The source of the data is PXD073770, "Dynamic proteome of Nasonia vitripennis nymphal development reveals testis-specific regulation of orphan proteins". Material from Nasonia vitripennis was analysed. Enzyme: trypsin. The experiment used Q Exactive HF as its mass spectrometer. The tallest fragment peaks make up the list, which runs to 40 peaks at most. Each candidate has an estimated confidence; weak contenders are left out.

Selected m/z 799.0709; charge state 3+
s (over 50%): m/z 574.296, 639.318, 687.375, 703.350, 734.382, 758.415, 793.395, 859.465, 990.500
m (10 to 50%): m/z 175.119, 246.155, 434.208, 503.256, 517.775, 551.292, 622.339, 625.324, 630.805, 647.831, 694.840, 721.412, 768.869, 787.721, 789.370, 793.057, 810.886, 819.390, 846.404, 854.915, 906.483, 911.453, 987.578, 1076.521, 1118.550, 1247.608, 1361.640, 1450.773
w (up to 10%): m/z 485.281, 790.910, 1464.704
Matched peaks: 175.12 [y1 +R]; 246.16 [y2 +A]; 503.26 [y4 +QE]; 574.30 [y5 +A]; 687.38 [y6 +I]; 758.42 [y7 +A]; 859.47 [y8 +T]; 990.50 [y9 +M]; 1118.55 [y10 +Q]; 1247.61 [y11 +E]; 1361.64 [y12 +N]; 485.28 [b4]; 622.34 [b5 +H]; 721.41 [b6 +V]; 906.48 [b8 +GQ]; 517.78 [b9²⁺ +Q]; 639.32 [b11²⁺ +NE]; 703.35 [b12²⁺ +Q]; 768.87 [b13²⁺ +M]; 819.39 [b14²⁺ +T]; 854.92 [b15²⁺ +A]; 911.45 [b16²⁺ +I]; 630.81 [b11-NH3²⁺]; 694.84 [b12-NH3²⁺]; 810.89 [b14-NH3²⁺]; 846.40 [b15-NH3²⁺]; 793.06 [prec-H2O³⁺]; 793.40 [prec-NH3³⁺]
Assignment: KRAEHVGQQNEQMTAIAQEAR (near certain)
Molecular formula: C97H163N35O34S | Precursor mass error: +3.6 ppm | Matched intensity: 81% | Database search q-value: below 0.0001 | Source protein: Laminin subunit gamma-1 (A0A7M7G9M7) | Residues: 1174-1194 | Precursor neutral mass: 2394.191 Da